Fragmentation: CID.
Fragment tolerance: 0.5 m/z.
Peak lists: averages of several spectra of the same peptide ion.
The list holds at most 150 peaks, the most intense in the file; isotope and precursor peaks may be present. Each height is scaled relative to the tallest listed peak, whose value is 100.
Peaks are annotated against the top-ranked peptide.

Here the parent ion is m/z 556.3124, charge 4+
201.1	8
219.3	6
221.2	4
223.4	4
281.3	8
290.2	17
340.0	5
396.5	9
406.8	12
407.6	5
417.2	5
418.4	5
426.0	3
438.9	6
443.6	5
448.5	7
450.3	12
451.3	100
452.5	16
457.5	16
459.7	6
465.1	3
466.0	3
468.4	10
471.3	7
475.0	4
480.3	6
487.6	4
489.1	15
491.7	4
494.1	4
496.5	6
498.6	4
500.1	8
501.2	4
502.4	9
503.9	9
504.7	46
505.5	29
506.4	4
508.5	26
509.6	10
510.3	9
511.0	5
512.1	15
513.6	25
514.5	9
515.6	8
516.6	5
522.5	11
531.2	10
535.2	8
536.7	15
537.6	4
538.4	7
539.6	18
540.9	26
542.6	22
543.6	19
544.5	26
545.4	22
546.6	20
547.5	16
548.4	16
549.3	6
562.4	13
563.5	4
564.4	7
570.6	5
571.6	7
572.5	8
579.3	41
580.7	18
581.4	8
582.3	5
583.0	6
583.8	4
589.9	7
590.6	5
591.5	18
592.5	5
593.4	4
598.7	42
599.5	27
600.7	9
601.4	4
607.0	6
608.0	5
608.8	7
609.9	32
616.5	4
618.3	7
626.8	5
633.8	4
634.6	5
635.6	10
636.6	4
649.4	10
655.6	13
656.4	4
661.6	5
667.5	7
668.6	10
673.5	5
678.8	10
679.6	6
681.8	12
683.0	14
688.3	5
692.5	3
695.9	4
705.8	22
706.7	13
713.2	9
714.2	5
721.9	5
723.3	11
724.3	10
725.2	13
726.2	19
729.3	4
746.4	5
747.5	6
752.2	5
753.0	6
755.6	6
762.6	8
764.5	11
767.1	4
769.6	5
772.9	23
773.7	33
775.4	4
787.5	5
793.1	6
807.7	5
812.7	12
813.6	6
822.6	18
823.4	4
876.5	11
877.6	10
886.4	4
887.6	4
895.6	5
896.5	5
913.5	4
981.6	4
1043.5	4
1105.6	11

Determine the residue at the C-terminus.
K (lysine).

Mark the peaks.
ion	m/z
y(1) +K[+304.2054]	451.3
y(2) +Q	579.3
y(5)++ +QEV	468.4
y(8)++ +SSS	598.7
y(9)++ +L	655.6
y(10)++ +T	705.8
b(4)	713.2
b(6) +VT	913.5
b(12)++	772.9
b(13)++ +V	822.6
b(7)-H2O++	504.7
y(1) iso1	452.5
b(4) iso1	714.2

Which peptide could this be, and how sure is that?
[+304.2054]-GFGFVTLSSSQEVQK[+304.2054]
Confidence in the match: 99%
Next best: none found